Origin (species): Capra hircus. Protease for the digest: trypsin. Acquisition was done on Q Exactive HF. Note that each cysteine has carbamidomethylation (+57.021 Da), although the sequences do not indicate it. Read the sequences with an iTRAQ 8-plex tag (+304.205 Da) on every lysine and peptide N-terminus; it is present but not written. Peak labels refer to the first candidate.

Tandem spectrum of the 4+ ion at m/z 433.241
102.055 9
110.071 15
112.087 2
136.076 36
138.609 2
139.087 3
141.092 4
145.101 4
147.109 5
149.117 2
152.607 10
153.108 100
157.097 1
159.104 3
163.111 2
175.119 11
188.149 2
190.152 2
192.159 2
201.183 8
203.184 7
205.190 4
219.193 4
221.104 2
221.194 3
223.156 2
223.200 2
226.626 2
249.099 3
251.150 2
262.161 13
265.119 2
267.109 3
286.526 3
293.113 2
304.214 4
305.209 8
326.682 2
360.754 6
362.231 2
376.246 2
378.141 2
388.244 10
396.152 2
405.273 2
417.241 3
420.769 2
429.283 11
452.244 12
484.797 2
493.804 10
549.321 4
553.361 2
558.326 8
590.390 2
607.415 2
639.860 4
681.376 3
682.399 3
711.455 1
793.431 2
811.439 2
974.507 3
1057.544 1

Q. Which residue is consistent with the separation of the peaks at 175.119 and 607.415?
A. The two peaks differ by 432.296; this matches lysine (K) with an iTRAQ 8-plex tag, residue mass 432.300.

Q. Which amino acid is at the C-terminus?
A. It is arginine (R).

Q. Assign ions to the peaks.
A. imm(E) (102.055), imm(H) (110.071), imm(R-NH3) (112.087), imm(Y) (136.076), y1+ (175.119), y4+++ (286.526), y2++ (304.214), tag ion (305.209), y3++ (360.754), int(EEH-H2O) (378.141), int(EEH) (396.152), precursor-CH4SO++++ (417.241), y4-NH3++ (420.769), y4++ (429.283), b1+ (452.244), y5-H2O++ (484.797), y5++ (493.804), y6-H2O++ (549.321), y6++ (558.326), y2-NH3+ (590.390), y2+ (607.415), y7++ (639.860)

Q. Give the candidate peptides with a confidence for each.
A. M[Oxidation]YEEHLKR (confidence 0.99)

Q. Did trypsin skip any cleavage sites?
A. 1 left uncut: after K7.

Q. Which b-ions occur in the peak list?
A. b1.